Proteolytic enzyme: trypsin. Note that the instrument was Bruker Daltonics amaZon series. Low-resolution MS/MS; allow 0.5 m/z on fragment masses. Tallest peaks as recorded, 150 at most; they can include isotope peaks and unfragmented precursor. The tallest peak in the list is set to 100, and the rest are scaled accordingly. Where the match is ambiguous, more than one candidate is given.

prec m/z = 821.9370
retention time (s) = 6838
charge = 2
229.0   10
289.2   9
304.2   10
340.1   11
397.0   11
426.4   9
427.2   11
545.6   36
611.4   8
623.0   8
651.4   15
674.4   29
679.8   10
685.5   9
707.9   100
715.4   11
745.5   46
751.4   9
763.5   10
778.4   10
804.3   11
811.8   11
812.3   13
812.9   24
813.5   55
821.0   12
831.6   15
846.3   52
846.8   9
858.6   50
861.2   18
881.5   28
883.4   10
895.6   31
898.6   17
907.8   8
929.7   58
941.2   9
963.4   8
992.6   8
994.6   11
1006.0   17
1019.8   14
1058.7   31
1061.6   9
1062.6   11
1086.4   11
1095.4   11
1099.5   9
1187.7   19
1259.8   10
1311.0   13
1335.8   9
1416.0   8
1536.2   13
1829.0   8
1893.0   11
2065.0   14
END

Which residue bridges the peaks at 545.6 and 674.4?
Measured gap 128.8 versus residue mass 129.0: a match to glutamate (E).

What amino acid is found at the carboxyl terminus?
R, that is, arginine.

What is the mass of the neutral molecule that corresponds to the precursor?
With 1.00728 as the proton mass, (m/z − 1.00728) × 2 = 1641.859 Da.

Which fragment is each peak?
304.2 -> y2 | 545.6 -> y4 | 674.4 -> y5 | 745.5 -> y6 | 858.6 -> y7 | 929.7 -> y8 | 1058.7 -> y9 | 1187.7 -> y10 | 707.9 -> y12^2 | 229.0 -> b2 | 898.6 -> b8 | 881.5 -> b8-NH3 | 812.9 -> parent-H2O^2

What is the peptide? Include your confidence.
VENIEEALAELKER
Assignment confidence: 0.99

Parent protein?
Methylmalonyl-CoA epimerase (mce, A0A975BNC6), residues 84 to 97.